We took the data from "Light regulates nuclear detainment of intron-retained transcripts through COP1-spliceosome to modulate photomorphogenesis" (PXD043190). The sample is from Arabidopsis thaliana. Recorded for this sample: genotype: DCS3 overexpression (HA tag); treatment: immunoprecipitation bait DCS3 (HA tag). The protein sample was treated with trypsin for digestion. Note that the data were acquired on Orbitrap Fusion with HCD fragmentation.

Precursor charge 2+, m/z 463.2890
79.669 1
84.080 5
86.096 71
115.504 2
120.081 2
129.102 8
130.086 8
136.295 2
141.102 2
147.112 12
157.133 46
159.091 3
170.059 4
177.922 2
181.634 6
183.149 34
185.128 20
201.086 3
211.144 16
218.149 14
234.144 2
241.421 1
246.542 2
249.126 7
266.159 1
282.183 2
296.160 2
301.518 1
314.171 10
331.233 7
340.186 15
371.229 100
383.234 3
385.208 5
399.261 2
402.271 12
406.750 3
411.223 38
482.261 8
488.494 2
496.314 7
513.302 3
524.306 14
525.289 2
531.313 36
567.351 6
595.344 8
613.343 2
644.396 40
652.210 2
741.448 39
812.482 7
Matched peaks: y1 +K 147.112 | y2 +A 218.149 | y3 +I 331.233 | y4 +A 402.271 | y5 +E 531.313 | y5++ 266.159 | y6 +L 644.396 | y7 +P 741.448 | y7++ 371.229 | y8 +A 812.482 | y8++ 406.750 | b2 +IA 185.128 | b3 +P 282.183 | b5 +LE 524.306 | b6 +A 595.344 | y1-H2O 129.102 | y1-NH3 130.086 | y5-H2O 513.302 | a2 157.133 | a5 496.314 | a6 567.351 | internal PL-CO 183.149 | internal EA 201.086 | internal PL 211.144 | internal LEA-H2O 296.160 | internal LEA 314.171 | internal PLE 340.186 | internal EAIA 385.208 | internal APLE 411.223 | K-NH3 immonium 84.080 | L/I immonium 86.096
Proposed peptide: IAPLEAIAK
How sure: 0.99
Formula: C43H76N10O12
Theoretical neutral mass: 924.5644 Da
Precursor mass error: -1.0 ppm
Share of listed intensity explained: 91%
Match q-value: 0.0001
Peptide ends: one end was not made by the enzyme